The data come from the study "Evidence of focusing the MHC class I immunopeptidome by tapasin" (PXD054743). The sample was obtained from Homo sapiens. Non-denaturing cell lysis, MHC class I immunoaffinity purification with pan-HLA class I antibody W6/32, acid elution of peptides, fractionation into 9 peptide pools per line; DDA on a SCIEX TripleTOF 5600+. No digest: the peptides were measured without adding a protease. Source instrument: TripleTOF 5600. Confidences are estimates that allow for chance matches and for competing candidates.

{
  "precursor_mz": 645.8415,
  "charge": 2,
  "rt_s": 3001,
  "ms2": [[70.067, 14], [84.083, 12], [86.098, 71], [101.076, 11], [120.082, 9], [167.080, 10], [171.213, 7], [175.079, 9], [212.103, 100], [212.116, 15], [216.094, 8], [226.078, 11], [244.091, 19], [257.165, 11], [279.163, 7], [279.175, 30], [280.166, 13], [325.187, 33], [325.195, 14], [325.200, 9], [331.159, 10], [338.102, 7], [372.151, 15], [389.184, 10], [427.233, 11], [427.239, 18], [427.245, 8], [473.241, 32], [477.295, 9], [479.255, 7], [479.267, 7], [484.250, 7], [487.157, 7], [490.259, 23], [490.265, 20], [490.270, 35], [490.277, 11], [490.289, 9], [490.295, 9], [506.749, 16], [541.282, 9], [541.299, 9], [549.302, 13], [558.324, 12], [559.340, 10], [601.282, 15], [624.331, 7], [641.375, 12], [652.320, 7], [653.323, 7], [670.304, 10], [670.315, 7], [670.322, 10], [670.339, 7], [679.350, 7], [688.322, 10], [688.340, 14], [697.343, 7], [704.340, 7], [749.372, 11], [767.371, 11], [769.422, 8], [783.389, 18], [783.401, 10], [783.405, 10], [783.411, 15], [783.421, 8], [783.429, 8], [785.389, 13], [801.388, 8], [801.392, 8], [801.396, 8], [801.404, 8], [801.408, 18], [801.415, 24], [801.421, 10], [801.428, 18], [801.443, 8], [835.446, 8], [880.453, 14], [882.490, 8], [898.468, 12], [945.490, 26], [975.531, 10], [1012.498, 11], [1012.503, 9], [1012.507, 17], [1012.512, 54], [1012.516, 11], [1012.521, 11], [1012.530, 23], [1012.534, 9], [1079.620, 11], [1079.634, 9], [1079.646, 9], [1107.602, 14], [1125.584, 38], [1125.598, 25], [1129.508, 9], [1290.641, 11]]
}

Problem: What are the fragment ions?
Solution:
| m/z | ion |
|---|---|
| 279.175 | y2 |
| 490.265 | y4 |
| 244.091 | b2 |
| 372.151 | b3 |
| 688.322 | b6 |
| 801.408 | b7 |
| 898.468 | b8 |
| 1012.507 | b9 |
| 506.749 | b9^2 |
| 1125.584 | b10 |
| 473.241 | y4-NH3 |
| 226.078 | b2-H2O |
| 670.315 | b6-H2O |
| 783.401 | b7-H2O |
| 880.453 | b8-H2O |
| 216.094 | a2 |
| 325.187 | int LPN |
| 70.067 | P immonium |
| 86.098 | L/I immonium |
| 120.082 | F immonium |

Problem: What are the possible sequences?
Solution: NEQKTSLPNLF - 0.99